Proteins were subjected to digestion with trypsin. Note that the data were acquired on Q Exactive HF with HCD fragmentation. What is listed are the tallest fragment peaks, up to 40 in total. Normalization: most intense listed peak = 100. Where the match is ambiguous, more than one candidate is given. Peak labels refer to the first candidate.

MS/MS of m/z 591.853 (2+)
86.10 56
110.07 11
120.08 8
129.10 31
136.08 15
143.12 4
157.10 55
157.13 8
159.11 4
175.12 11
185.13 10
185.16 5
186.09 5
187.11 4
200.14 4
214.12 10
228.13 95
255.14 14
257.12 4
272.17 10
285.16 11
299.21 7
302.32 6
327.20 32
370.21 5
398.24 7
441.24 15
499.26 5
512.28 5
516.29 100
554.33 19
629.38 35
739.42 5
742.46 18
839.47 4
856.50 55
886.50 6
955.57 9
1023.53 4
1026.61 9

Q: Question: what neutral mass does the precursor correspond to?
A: First m/z − 1.00728, then × 2: 1181.691 Da.

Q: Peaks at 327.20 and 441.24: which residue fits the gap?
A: The step is 114.04; asparagine (N) has residue mass 114.04 and matches it.

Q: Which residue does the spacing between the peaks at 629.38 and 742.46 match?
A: Measured gap 113.08 versus residue mass 113.08: a match to leucine or isoleucine (L/I).

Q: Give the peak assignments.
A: {"imm. L/I": 86.10, "imm. F": 120.08, "a(1)": 129.10, "b(1)": 157.10, "y(1)": 175.12, "a(2)": 200.14, "int VN": 214.12, "b(2)": 228.13, "y(2)-NH3": 255.14, "y(2)": 272.17, "int AVN": 285.16, "a(3)": 299.21, "b(3)": 327.20, "int AVNL": 398.24, "b(4)": 441.24, "y(4)-NH3": 499.26, "y(4)": 516.29, "b(5)": 554.33, "y(5)": 629.38, "y(6)": 742.46, "y(7)": 856.50, "y(8)": 955.57, "y(9)": 1026.61}

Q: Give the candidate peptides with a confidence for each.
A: {"[+43.0058]-LAVNLIPFPR": "90%"}